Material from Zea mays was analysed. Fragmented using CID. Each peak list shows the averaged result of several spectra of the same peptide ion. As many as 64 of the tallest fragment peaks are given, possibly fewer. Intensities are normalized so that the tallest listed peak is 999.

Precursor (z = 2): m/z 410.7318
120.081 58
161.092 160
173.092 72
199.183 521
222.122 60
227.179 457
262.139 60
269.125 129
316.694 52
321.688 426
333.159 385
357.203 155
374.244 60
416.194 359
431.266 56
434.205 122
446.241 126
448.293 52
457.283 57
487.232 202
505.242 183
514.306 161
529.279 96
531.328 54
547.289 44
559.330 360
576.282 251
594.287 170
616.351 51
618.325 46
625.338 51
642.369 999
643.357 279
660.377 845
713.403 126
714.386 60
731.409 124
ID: LLFGQTAA - 0.99
Monoisotopic mass: 819.4491 Da | Share of listed intensity explained: 72% | Backbone bonds with an ion: 6 of 7
Interpreted peaks:
120.081 58 imm. F
161.092 160 y2
173.092 72 int(TA)
199.183 521 a2
222.122 60 unassigned
227.179 457 b2
262.139 60 y3
269.125 129 unassigned
316.694 52 unassigned
321.688 426 unassigned
333.159 385 int(FGQ)
357.203 155 unassigned
374.244 60 b3
416.194 359 unassigned
431.266 56 b4
434.205 122 int(FGQT)
446.241 126 int(LFGQ)
448.293 52 unassigned
457.283 57 unassigned
487.232 202 unassigned
505.242 183 unassigned
514.306 161 unassigned
529.279 96 unassigned
531.328 54 a5
547.289 44 unassigned
559.330 360 b5
576.282 251 y6-18
594.287 170 y6
616.351 51 unassigned
618.325 46 unassigned
625.338 51 unassigned
642.369 999 b6-18
643.357 279 b6-17
660.377 845 b6
713.403 126 b7-18
714.386 60 b7-17
731.409 124 b7